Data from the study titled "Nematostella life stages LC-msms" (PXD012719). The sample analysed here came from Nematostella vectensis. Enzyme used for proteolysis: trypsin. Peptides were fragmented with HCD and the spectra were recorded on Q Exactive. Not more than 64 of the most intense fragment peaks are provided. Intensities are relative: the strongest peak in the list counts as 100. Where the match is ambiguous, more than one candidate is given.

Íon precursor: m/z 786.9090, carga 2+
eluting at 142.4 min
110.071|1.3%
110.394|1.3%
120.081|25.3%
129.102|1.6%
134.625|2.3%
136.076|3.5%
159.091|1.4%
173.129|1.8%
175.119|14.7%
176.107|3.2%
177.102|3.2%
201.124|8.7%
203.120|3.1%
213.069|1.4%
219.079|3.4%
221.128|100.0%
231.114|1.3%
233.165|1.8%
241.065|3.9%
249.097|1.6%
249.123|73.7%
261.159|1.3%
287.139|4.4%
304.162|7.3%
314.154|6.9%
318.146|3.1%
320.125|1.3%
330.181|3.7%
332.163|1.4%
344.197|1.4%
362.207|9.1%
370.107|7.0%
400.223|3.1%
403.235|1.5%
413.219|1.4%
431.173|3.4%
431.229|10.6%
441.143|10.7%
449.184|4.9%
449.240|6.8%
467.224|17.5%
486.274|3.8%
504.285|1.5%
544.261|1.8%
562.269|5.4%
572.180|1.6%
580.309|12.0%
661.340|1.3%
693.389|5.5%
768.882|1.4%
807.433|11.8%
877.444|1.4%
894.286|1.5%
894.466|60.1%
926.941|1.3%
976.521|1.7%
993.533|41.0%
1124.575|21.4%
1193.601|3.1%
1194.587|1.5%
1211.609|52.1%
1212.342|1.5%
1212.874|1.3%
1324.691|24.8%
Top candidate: TFLSMVSNLLYER - 0.99
Modified residues: none | Error: +1.1 ppm | Cleavages seen: 11 of 12 | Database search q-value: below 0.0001 | Taxon: Nematostella vectensis | Precursor neutral mass: 1571.803 Da | Residues the ladder does not order: T1-F2
Fragment annotation: 120.081 = immonium F, 136.076 = immonium Y, 173.129 = LS-28 internal, 175.119 = y1, 201.124 = LS internal, 219.079 = SM internal, 221.128 = a2, 231.114 = b2-18, 233.165 = FL-28 internal, 249.123 = b2, 261.159 = FL internal, 304.162 = y2, 314.154 = LSM-18 internal, 318.146 = SMV internal, 332.163 = LSM internal, 344.197 = b3-18, 362.207 = b3, 431.229 = b4-18, 449.240 = b4, 467.224 = y3, 504.285 = NLLY internal, 562.269 = b5-18, 580.309 = y4, 661.340 = b6-18, 693.389 = y5, 807.433 = y6, 877.444 = y7-17, 894.466 = y7, 993.533 = y8, 1124.575 = y9, 1193.601 = y10-18, 1194.587 = y10-17, 1211.609 = y10, 1324.691 = y11